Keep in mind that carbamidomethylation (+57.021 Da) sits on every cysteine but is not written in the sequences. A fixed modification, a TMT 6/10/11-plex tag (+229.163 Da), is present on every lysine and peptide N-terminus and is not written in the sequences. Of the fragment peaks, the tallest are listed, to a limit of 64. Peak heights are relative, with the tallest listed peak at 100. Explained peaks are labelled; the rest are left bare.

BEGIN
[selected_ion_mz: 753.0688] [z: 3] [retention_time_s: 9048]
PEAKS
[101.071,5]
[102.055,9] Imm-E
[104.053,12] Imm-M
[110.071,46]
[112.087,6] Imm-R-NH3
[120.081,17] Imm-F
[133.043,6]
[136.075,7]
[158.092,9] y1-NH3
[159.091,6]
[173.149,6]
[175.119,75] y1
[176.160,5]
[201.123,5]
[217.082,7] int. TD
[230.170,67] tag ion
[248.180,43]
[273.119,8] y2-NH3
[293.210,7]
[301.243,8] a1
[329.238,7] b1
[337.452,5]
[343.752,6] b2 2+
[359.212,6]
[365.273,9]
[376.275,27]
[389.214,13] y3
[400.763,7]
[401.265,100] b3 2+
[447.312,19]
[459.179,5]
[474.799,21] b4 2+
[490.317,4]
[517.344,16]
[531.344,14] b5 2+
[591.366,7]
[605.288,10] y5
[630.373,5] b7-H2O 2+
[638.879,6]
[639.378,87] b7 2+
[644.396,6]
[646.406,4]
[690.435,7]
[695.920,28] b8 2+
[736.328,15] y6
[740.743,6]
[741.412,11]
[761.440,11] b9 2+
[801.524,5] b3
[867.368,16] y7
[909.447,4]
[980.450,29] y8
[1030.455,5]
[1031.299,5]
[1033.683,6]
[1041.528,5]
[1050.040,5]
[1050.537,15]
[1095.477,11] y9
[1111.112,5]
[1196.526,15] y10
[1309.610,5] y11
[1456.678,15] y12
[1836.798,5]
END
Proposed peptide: VKDFLTDLMMSEVDR (confidence 99%)
Molecular formula: C93[13C]8H167N21[15N]2O30S2
Monoisotopic mass: 2256.1900 Da
Bond coverage: 12 of 14
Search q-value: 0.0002
Protein: Disabled homolog 2-interacting protein (Dab2ip, Q3UHC7)
Protein positions: 389-403
Species: Mus musculus

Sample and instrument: Source species: Mus musculus. Sample conditions: material: primary lung fibroblasts; tmt channels: control, hypoosmotic, hyperosmotic, low temperature, high temperature (duplicates) mixed in one run. Digestion of the proteins employed trypsin. Fragmentation by HCD; spectra measured on Q Exactive.